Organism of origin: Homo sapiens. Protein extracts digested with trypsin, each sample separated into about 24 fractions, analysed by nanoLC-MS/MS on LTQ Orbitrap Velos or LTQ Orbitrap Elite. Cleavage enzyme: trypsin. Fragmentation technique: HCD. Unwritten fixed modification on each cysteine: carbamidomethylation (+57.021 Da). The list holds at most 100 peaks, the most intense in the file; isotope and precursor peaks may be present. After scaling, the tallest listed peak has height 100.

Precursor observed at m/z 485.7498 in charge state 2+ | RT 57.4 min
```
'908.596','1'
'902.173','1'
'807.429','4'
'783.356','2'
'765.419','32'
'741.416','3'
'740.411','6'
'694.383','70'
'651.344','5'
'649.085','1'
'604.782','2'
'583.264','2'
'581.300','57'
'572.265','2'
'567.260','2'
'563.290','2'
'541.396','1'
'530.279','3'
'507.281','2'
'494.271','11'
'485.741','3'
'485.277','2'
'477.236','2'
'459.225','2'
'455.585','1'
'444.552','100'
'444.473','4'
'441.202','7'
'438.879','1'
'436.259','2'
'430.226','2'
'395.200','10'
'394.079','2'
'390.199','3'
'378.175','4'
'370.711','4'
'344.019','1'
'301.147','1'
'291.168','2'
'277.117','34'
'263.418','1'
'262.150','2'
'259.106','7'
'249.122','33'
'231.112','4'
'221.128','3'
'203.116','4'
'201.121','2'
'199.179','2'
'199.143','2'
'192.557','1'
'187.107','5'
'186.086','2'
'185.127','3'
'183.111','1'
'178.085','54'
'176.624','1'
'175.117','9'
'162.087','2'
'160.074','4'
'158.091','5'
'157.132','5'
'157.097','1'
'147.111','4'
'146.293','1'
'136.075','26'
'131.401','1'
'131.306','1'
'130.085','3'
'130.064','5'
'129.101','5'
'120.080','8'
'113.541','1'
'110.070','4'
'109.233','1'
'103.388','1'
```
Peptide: (ac)-YALSVGYR
Reliability: 0.99
Molecular formula: C45H67N11O13
Calculated monoisotopic mass: 969.4920 Da
Precursor error: -7.1 ppm
Explained intensity: 62%
Protein: Aldo-keto reductase family 1 member A1 (AKR1A1, P14550)
Protein positions: 35-42
Observed mass: 969.485 Da
Peak annotations: int(VG-CO) 129.101, imm(Y) 136.075, int(VG) 157.097, int(AL-CO) 157.132, y1-NH3 158.091, y1 175.117, a1 178.085, int(LS-H2O) 183.111, int(AL) 185.127, int(SV) 187.107, int(LS) 201.121, a2 249.122, b2-H2O 259.106, b2 277.117, y3-NH3 378.175, b3 390.199, y3 395.200, b4-H2O 459.225, b4 477.236, y4 494.271, y5-H2O 563.290, y5 581.300, y6 694.383, y7 765.419